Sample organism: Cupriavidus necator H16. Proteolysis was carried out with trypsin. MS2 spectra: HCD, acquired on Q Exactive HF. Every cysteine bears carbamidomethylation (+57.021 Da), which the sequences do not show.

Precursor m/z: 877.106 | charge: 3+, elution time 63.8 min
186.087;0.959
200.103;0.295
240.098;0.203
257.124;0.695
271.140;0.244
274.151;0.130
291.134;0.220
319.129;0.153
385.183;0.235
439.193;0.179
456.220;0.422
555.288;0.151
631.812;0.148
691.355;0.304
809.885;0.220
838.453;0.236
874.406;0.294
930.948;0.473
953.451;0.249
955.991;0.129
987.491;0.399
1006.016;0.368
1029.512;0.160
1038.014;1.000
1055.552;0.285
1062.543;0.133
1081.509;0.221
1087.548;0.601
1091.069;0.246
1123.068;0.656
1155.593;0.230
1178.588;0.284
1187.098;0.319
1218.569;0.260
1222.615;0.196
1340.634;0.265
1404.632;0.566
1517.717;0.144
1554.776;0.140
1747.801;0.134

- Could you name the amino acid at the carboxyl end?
  R, that is, arginine.

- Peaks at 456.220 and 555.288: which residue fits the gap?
  Taking the difference yields 99.068, in agreement with valine (V), residue mass 99.068.

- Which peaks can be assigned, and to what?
  691.36 y7; 953.45 y9; 1081.51 y10; 1218.57 y11; 1404.63 y13; 1517.72 y14; 809.89 y15++; 1747.80 y16; 874.41 y16++; 930.95 y17++; 987.49 y18++; 1038.01 y19++; 1087.55 y20++; 1123.07 y21++; 1187.10 y22++; 1222.62 y23++; 186.09 b2; 257.12 b3; 385.18 b4; 456.22 b5; 555.29 b6; 1340.63 y13-CH4SO; 1006.02 y19-CH4SO++; 1055.55 y20-CH4SO++; 1091.07 y21-CH4SO++; 1178.59 y22-NH3++; 240.10 b3-NH3; 439.19 b5-NH3; 200.10 int AQ; 271.14 int AAQ

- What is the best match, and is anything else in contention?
  * NAAQAVTLLETIGEHQFDALM[Oxidation]GGAR: firm

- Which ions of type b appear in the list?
  b2, b3, b4, b5 and b6.